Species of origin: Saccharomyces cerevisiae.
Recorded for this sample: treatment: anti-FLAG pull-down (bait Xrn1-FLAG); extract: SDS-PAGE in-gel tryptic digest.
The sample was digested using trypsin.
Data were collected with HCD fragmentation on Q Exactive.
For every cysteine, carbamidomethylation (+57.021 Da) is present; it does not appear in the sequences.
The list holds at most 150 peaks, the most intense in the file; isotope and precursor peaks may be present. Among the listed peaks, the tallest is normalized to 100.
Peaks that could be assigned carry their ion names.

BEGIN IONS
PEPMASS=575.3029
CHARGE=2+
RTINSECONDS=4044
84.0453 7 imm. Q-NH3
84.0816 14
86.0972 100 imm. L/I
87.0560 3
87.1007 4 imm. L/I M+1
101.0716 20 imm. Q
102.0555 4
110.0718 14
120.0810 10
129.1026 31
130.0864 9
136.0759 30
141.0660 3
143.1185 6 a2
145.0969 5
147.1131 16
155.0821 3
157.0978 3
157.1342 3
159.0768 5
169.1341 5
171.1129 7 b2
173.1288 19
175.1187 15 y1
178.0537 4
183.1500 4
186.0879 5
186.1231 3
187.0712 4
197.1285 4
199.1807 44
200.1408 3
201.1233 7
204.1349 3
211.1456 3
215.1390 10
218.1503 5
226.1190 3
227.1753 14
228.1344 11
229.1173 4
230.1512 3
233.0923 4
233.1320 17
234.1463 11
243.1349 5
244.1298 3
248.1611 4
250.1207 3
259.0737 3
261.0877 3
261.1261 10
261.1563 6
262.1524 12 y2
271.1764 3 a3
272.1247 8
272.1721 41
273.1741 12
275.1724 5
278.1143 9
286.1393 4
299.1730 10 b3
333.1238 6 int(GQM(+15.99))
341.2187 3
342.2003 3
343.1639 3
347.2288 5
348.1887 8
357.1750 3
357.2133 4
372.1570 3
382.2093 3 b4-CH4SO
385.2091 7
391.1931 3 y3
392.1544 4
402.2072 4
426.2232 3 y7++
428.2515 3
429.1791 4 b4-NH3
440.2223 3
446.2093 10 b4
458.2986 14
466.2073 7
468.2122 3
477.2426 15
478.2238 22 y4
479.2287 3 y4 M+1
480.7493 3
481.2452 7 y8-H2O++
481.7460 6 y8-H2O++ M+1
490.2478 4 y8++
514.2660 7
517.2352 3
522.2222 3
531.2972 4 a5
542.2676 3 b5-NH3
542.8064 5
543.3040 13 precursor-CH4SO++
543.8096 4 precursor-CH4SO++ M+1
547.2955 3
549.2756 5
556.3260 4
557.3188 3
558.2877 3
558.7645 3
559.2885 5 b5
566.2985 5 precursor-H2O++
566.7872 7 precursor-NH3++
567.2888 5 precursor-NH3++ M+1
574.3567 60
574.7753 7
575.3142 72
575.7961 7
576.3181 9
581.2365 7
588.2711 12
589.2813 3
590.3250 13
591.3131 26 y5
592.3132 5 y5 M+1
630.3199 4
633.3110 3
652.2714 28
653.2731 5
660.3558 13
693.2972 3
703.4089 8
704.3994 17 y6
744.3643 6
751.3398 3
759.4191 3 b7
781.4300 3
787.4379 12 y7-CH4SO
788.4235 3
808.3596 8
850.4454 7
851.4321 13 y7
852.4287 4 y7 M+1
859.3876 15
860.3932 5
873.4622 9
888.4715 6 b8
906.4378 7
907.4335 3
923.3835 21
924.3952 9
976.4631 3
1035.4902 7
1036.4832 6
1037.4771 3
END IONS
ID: LGQM(+15.99)IISQ(+0.98)SR (confidence 95%)
Formula: C47H84N14O17S
Monoisotopic mass: 1148.5860 Da
Precursor error: +4.6 ppm
Matched intensity: 29%
Backbone bonds with an ion: 8 of 9
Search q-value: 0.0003
Neutral mass: 1148.591 Da
Order taken from the database: L1-G2